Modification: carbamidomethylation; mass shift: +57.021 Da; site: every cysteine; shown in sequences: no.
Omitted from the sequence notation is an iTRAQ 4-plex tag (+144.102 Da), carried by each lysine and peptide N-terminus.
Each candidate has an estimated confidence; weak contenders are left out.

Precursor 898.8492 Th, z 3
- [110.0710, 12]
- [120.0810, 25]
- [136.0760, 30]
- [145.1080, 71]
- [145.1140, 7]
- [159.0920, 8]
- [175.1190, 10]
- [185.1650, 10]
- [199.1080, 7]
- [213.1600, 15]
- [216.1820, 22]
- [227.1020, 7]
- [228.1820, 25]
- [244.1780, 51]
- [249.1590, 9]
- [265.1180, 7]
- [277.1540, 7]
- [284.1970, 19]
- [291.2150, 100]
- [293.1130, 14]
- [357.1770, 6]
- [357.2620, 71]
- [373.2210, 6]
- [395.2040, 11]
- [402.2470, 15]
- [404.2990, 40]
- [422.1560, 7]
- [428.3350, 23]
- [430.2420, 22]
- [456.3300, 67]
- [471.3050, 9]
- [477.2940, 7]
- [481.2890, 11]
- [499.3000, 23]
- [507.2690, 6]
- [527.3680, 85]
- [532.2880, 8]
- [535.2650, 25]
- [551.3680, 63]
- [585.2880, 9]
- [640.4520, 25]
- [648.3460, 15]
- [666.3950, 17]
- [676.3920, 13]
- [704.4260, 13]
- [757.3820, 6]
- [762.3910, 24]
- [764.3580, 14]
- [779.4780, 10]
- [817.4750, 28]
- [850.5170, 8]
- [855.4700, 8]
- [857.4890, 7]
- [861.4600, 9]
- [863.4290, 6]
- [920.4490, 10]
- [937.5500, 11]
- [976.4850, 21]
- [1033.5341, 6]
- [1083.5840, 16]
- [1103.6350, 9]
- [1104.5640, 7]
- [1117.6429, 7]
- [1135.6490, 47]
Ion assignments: 291.2150 = y1, 527.3680 = b4, 145.1080 = cleaved tag, 357.2620 = b2, 456.3300 = b3, 551.3680 = y3, 244.1780 = b1, 1135.6490 = y9, 404.2990 = y2, 136.0760 = imm Y, 817.4750 = y12^2, 640.4520 = b5, 120.0810 = imm F, 499.3000 = internal PEK, 428.3350 = a3, 216.1820 = a1, 284.1970 = internal LVA, 666.3950 = y4, 213.1600 = internal LV, 402.2470 = internal EK, 293.1130 = internal YE, 704.4260 = y10^2, 937.5500 = y7, 481.2890 = internal PEK-H2O, 185.1650 = internal LV-CO, 779.4780 = y5, 471.3050 = internal KPT, 585.2880 = internal PTSALD, 249.1590 = internal LY-CO, 850.5170 = y6, 422.1560 = internal YEE, 227.1020 = internal EP, 265.1180 = internal YE-CO, 277.1540 = internal LY, 1117.6429 = y9-H2O, 199.1080 = internal PT, 357.1770 = internal PTSA
Candidate: VLVALYEEPEKPTSALDFLK [99%]
Chemical formula: C118[13C]9H204N25[15N]3O35
Calculated mass: 2693.5257 Da
Share of listed intensity explained: 75%
Backbone bonds with an ion: 15 of 19
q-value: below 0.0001
Protein match: c-Myc-binding protein (Mycbp, Q9EQS3)
Position in protein: 30-49
Taxon: Mus musculus
Stretches of unproven order: Y6-E8, P9-E10, P12-T13

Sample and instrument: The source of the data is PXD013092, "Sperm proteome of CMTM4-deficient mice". Species of origin: Mus musculus. Experimental condition: material: sperm; itraq mix: Cmtm4 knockout and wild type. Proteins were proteolysed with trypsin. The instrument was Q Exactive.